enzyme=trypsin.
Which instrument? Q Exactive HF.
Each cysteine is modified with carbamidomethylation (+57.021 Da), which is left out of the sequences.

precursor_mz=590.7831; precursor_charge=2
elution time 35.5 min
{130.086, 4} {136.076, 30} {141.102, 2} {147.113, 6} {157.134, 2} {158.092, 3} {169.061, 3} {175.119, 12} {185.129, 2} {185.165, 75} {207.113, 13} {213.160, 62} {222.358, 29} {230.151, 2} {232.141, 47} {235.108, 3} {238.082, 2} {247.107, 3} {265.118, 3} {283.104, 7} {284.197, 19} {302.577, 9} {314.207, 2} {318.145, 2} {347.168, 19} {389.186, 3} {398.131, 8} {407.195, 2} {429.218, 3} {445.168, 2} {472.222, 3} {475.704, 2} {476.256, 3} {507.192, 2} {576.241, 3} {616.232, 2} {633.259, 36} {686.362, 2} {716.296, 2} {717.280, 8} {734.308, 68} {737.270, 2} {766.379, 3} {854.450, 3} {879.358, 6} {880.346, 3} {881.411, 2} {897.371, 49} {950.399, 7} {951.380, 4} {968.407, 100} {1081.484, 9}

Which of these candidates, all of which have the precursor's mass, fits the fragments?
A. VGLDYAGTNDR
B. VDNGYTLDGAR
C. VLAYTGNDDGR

Select C (VLAYTGNDDGR).

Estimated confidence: confident, 99%
Peak identities: 175.119: y1, 232.141: y2, 347.168: y3, 576.241: y5, 633.259: y6, 734.308: y7, 897.371: y8, 968.407: y9, 1081.484: y10, 213.160: b2, 284.197: b3, 158.092: y1-17, 445.168: y4-17, 616.232: y6-17, 716.296: y7-18, 717.280: y7-17, 879.358: y8-18, 880.346: y8-17, 950.399: y9-18, 951.380: y9-17, 475.704: y9-18^2, 185.165: a2, 157.134: internal LA-28, 185.129: internal LA, 207.113: internal AY-28, 235.108: internal AY, 247.107: internal YT-18, 265.118: internal YT, 136.076: immonium Y